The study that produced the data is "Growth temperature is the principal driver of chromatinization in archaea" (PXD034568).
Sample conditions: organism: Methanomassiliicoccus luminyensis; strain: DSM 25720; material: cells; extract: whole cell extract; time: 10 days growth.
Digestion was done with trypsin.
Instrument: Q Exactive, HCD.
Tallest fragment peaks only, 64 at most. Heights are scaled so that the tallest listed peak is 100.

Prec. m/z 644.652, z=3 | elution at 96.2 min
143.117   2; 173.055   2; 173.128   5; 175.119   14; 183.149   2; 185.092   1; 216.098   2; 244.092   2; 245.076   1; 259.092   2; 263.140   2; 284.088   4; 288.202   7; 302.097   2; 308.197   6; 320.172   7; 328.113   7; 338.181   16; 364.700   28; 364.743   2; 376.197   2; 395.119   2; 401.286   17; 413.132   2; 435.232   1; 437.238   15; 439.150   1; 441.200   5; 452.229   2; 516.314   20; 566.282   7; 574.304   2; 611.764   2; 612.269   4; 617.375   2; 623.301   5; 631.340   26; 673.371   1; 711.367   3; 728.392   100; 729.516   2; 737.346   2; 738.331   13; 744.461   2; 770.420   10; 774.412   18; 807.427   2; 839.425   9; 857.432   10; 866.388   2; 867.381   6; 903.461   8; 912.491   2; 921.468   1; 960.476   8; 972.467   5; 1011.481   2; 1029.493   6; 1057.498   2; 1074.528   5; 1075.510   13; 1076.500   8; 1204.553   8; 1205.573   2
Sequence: SIHPPLEEGN(+0.98)EPDDLIR
Assignment confidence: 99%
Backbone bonds with an ion: 12 of 16; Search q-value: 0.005; Residues the ladder does not order: S1-H3, P5-E7
Peak annotations: 728.392 is y6+; 364.700 is y6++; 631.340 is y5+; 516.314 is y4+; 774.412 is b7+; 401.286 is y3+; 338.181 is b3+; 437.238 is internal PPLE; 175.119 is y1+; 1075.510 is b10+; 857.432 is y7+; 839.425 is y7-H2O+; 903.461 is b8+; 1204.553 is b11+; 960.476 is b9+; 328.113 is internal PDD; 288.202 is y2+; 320.172 is b3-H2O+; 566.282 is internal PPLEE; 308.197 is internal PPL; 1029.493 is y9+; 441.200 is internal PDDL; 623.301 is internal PPLEEG; 972.467 is y8+; 173.128 is a2+; 284.088 is internal EGN(+0.98)-H2O; 711.367 is y6-NH3+; 1057.498 is b10-H2O+; 452.229 is b8++; 259.092 is internal EE; 173.055 is internal GN(+0.98); 1011.481 is y9-H2O+; 302.097 is internal EGN(+0.98); 245.076 is internal N(+0.98)E; 435.232 is b4+